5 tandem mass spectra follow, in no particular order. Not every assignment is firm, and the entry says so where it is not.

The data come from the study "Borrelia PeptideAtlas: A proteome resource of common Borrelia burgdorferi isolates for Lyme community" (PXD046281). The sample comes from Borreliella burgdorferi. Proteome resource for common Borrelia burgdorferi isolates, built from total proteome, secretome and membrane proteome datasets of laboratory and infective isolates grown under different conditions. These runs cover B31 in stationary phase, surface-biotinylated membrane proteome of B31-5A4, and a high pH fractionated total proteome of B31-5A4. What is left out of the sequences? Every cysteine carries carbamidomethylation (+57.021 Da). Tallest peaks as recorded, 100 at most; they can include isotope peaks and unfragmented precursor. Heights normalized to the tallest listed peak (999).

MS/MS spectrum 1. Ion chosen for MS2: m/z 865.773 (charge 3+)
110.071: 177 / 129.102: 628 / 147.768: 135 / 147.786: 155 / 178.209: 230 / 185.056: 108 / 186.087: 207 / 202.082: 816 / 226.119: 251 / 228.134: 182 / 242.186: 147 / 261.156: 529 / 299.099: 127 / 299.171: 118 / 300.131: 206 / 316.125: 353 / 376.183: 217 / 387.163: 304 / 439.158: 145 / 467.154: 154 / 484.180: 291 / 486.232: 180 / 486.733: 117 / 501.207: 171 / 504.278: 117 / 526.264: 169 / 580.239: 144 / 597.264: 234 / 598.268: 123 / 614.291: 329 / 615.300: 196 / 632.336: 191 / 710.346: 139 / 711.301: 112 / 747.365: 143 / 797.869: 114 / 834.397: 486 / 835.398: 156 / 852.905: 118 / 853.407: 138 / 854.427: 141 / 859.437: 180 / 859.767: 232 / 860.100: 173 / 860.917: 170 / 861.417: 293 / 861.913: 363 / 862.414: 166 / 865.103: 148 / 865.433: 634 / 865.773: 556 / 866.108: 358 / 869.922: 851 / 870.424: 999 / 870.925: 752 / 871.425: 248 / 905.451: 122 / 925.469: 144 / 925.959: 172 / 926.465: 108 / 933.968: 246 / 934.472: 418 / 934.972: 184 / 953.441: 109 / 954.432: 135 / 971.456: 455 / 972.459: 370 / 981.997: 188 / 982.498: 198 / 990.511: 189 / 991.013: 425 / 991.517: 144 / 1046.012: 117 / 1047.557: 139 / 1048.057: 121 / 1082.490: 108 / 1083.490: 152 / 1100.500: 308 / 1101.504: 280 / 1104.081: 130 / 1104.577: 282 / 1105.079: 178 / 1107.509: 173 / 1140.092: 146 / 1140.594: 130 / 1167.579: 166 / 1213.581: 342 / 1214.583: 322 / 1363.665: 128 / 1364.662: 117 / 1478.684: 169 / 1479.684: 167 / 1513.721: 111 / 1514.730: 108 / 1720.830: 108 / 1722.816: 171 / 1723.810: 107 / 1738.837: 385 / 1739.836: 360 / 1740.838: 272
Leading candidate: not identified

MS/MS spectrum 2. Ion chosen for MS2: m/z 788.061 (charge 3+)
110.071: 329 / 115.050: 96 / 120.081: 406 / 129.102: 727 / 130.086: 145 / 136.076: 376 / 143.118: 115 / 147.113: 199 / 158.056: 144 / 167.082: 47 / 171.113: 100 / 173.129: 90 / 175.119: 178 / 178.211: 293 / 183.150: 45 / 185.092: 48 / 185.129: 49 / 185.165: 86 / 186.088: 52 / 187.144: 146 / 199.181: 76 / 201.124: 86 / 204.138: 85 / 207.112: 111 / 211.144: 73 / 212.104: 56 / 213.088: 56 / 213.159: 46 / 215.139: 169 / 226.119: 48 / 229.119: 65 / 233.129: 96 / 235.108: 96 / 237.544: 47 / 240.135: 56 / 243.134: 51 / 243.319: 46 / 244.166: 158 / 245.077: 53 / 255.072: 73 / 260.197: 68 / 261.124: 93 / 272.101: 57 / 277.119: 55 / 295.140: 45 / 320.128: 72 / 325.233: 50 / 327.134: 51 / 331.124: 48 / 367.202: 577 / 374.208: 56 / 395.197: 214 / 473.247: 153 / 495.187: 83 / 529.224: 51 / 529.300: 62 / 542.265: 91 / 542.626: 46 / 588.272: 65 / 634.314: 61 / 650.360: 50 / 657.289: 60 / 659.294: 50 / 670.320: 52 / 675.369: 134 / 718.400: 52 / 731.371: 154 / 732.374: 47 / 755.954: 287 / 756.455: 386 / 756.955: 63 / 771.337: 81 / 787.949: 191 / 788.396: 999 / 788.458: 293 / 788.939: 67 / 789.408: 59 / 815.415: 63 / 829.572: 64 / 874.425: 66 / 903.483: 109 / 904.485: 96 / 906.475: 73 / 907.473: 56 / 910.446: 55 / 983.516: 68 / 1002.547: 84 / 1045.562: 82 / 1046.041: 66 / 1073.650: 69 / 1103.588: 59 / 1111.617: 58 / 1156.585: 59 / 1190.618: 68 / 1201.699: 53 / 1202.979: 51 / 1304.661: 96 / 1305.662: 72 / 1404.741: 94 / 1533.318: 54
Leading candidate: unidentified

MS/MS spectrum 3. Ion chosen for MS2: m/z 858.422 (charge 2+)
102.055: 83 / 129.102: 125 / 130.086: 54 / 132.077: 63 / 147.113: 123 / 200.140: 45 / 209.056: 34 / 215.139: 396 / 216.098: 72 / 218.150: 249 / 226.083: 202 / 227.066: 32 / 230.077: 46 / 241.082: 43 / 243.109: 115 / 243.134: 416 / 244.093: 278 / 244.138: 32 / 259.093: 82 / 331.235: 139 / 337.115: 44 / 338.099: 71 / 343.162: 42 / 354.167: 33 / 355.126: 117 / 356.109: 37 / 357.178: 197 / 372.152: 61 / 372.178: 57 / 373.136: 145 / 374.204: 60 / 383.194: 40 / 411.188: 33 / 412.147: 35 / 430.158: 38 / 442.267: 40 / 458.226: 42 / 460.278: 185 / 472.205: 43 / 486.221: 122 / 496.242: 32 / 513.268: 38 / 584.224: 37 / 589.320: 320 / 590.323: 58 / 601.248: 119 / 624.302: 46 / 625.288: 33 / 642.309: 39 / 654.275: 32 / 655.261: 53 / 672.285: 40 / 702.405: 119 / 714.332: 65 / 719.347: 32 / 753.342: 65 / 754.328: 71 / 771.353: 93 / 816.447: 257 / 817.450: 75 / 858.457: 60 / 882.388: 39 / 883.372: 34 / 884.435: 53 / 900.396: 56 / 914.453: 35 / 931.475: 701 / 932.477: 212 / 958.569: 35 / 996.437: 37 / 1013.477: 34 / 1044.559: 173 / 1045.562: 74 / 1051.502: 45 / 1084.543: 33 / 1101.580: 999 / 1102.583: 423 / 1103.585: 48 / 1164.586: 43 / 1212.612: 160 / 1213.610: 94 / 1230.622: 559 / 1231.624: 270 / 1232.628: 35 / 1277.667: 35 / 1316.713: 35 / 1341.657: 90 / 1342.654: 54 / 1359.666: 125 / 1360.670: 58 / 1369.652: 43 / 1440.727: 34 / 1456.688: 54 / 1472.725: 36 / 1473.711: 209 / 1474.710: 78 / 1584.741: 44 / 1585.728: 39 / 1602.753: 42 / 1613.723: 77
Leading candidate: IENQ[Deamidated]EGIDNIEEIAK (near certain, 98%)
Chemical formula: C72H118N18O30
Monoisotopic mass: 1714.8261 Da
Order taken from the database: none
Assigned peaks: 147.113 = y1, 218.150 = y2, 331.235 = y3, 460.278 = y4, 589.320 = y5, 702.405 = y6, 816.447 = y7, 931.475 = y8, 1044.559 = y9, 1101.580 = y10, 1230.622 = y11, 1359.666 = y12, 1473.711 = y13, 1602.753 = y14, 243.134 = b2, 357.178 = b3, 486.221 = b4, 672.285 = b6, 900.396 = b8, 129.102 = y1-18, 130.086 = y1-17, 200.140 = y2-18, 442.267 = y4-18, 914.453 = y8-17, 1212.612 = y11-18, 1341.657 = y12-18, 1456.688 = y13-17, 1584.741 = y14-18, 654.275 = b6-18, 655.261 = b6-17, 882.388 = b8-18, 883.372 = b8-17, 996.437 = b9-18, 215.139 = a2, 458.226 = a4, 216.098 = internal-EN-28, 226.083 = internal-EN-18, 230.077 = internal-DN, 241.082 = internal-Q[Deamidated]E-18, 244.093 = internal-EN, 259.093 = internal-Q[Deamidated]E, 343.162 = internal-IDN, 354.167 = internal-IEE-18, 355.126 = internal-ENQ[Deamidated]-18, 372.178 = internal-IEE, 373.136 = internal-ENQ[Deamidated], 430.158 = internal-NQ[Deamidated]EG, 472.205 = internal-DNIE, 102.055 = immonium E, 244.138 = b2 iso1, 590.323 = y5 iso1, 817.450 = y7 iso1, 932.477 = y8 iso1, 1045.562 = y9 iso1, 1102.583 = y10 iso1, 1103.585 = y10 iso2, 1213.610 = y11-18 iso1, 1231.624 = y11 iso1, 1232.628 = y11 iso2, 1342.654 = y12-18 iso1, 1360.670 = y12 iso1, 1474.710 = y13 iso1, 1585.728 = y14-18 iso1

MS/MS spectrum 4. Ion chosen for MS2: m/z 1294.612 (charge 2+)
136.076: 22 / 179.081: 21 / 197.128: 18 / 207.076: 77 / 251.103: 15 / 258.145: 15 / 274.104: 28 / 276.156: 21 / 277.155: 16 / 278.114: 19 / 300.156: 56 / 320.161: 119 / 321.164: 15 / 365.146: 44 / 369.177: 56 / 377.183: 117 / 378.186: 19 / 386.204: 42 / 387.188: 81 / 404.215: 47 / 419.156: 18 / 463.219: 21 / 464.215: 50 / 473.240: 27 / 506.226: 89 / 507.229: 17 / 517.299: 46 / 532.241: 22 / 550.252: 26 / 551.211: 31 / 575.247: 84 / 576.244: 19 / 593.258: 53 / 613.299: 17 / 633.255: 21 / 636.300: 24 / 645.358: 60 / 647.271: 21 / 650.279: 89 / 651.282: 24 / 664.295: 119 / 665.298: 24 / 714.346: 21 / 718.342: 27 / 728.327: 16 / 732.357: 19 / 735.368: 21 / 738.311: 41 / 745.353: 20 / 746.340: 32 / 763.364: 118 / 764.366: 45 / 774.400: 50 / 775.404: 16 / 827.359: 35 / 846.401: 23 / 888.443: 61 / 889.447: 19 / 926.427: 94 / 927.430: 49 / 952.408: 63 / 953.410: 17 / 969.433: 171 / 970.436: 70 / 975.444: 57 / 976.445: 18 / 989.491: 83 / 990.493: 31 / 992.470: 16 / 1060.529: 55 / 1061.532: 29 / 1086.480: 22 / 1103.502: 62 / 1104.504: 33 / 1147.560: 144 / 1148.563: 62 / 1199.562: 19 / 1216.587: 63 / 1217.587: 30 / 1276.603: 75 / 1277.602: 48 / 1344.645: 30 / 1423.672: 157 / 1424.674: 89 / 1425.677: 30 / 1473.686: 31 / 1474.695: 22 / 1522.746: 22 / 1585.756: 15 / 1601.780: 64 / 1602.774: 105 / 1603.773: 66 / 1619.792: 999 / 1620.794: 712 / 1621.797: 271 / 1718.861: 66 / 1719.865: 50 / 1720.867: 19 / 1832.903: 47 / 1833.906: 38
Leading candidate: [Acetyl]-YLGESYN[Deamidated]VPVFESATNEQIQEK (likely, 80%); [Acetyl]-YLGESYNVPVFESATNEQIQEK selected as M+1 (long shot, 10%)
Assigned peaks under the best match: 276.156 = y2, 404.215 = y3, 517.299 = y4, 645.358 = y5, 774.400 = y6, 888.443 = y7, 989.491 = y8, 1060.529 = y9, 1147.560 = y10, 1276.603 = y11, 1423.672 = y12, 1522.746 = y13, 1619.792 = y14, 1718.861 = y15, 258.145 = y2-18, 386.204 = y3-18, 387.188 = y3-17, 1601.780 = y14-18, 1602.774 = y14-17, 197.128 = internal-VP, 251.103 = internal-SY, 274.104 = internal-GES, 300.156 = internal-LGE, 463.219 = internal-VFES, 473.240 = internal-PVFE, 136.076 = immonium Y, 775.404 = y6 iso1, 889.447 = y7 iso1, 990.493 = y8 iso1, 1061.532 = y9 iso1, 1148.563 = y10 iso1, 1277.602 = y11 iso1, 1424.674 = y12 iso1, 1425.677 = y12 iso2, 1603.773 = y14-17 iso1, 1620.794 = y14 iso1, 1621.797 = y14 iso2, 1719.865 = y15 iso1, 1720.867 = y15 iso2

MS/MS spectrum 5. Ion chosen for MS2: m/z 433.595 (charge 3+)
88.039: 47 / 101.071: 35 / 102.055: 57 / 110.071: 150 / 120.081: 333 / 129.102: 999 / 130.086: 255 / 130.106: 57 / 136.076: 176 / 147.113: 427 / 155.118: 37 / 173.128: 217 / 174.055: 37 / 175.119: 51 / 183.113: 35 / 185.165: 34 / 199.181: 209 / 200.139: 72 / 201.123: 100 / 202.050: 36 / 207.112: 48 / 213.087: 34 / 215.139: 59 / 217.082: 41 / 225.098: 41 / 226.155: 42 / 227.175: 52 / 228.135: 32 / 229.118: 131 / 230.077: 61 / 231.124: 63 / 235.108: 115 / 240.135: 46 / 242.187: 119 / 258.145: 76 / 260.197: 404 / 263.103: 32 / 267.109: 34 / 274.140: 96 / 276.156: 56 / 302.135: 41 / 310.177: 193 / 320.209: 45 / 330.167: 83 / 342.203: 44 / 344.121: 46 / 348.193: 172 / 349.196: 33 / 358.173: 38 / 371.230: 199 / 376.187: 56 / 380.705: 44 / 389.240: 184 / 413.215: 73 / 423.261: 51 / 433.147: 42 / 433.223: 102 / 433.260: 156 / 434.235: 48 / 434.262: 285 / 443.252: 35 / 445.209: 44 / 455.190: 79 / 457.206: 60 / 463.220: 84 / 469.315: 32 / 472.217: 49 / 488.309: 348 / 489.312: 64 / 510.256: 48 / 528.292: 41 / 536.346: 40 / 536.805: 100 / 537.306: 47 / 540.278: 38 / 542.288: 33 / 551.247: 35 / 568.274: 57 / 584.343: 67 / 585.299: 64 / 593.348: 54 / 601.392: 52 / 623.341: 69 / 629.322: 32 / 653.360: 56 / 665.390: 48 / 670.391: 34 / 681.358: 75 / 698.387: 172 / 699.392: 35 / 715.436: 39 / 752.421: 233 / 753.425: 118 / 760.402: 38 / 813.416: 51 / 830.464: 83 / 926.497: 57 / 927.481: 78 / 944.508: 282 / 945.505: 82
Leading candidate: ILKNN[Deamidated]NIVELK (very likely, 90%)
Chemical formula: C58H103N15O18
Monoisotopic mass: 1297.7606 Da
Order taken from the database: none
Assigned peaks: 147.113 = y1, 260.197 = y2, 389.240 = y3, 488.309 = y4, 601.392 = y5, 715.436 = y6, 830.464 = y7, 944.508 = y8, 536.805 = y9(2+), 593.348 = y10(2+), 227.175 = b2, 469.315 = b4, 584.343 = b5, 698.387 = b6, 129.102 = y1-18, 130.086 = y1-17, 242.187 = y2-18, 371.230 = y3-18, 926.497 = y8-18, 927.481 = y8-17, 528.292 = y9-17(2+), 226.155 = b4-18(2+), 681.358 = b6-17, 199.181 = a2, 670.391 = a6, 342.203 = internal-IVE, 344.121 = internal-NN[Deamidated]N, 358.173 = internal-KNN[Deamidated], 457.206 = internal-NN[Deamidated]NI, 472.217 = internal-KNN[Deamidated]N, 102.055 = immonium E, 130.106 = y1-18 iso1, 489.312 = y4 iso1, 537.306 = y9(2+) iso1, 699.392 = b6 iso1, 945.505 = y8 iso1